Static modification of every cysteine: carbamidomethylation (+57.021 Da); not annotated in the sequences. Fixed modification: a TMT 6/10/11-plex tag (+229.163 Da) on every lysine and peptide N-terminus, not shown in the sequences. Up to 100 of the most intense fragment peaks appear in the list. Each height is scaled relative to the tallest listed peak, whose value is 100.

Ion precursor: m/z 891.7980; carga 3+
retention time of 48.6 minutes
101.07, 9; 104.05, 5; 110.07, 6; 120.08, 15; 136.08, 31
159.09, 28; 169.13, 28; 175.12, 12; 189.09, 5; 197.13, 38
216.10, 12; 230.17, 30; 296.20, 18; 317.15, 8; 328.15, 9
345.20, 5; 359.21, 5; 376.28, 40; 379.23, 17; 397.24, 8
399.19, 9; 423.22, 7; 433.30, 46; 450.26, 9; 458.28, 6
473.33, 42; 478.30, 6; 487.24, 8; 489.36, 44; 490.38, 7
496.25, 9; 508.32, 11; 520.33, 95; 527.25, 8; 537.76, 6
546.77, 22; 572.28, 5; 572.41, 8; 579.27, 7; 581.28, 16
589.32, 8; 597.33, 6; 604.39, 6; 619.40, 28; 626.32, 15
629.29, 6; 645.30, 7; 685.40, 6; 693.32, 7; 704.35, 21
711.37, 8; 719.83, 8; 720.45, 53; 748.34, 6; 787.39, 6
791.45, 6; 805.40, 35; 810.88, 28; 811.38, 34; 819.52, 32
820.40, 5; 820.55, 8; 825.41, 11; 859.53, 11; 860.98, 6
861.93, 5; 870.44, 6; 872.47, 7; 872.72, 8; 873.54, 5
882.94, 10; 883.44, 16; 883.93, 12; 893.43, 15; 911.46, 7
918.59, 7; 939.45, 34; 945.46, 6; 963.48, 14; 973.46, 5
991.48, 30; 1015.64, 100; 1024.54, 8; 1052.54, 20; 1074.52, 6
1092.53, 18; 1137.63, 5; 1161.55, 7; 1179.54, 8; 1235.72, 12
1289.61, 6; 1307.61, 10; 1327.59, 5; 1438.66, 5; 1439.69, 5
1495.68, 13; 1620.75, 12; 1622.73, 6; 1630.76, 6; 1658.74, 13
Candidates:
- EVMDTWTSQMGYPVVTVSGK	99%
Modified residues: only the fixed ones
Formula: C113[13C]8H191N25[15N]2O36S2
Theoretical neutral mass: 2672.3596 Da
Mass error: +4.7 ppm
Explained intensity: 56%
Cleavages seen: 18 of 19
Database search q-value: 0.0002
Stretches of unproven order: S8-Q9
Ion assignments:
ion	m/z
y(8)	1015.64
y(3)	520.33
y(5)	720.45
y(2)	433.30
y(1)	376.28
int PV	197.13
b(5)	805.40
y(6)	819.52
Imm-Y	136.08
whole tag	230.17
b(6)	991.48
Imm-W	159.09
y(4)	619.40
int PV-CO	169.13
b(4)	704.35
b(7)	1092.53
int PVV	296.20
a(6)	963.48
b(11)	1495.68
b(12)	1658.74
y(10)	1235.72
int SQ	216.10
y(8)++	508.32
b(9)	1307.61
Imm-Q	101.07
int PVVT	397.24
b(3)	589.32
b(8)-H2O	1161.55
y(7)	918.59
b(2)	458.28
b(7)-H2O	1074.52
b(5)-H2O	787.39
b(9)-H2O	1289.61
Imm-M	104.05
b(6)-H2O	973.46
b(10)	1438.66
int TS	189.09
b(1)	359.21

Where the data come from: Species of origin: Rattus norvegicus. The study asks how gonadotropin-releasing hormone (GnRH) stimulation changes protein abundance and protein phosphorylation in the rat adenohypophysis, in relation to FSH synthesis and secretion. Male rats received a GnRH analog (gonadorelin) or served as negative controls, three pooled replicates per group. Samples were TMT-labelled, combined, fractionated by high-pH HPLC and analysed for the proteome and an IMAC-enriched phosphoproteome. Sample details: material: adenohypophysis; multiplexed conditions: negative control and GnRH (gonadorelin) treated. The protein sample was treated with trypsin for digestion. MS instrument: Q Exactive HF | fragmentation: HCD.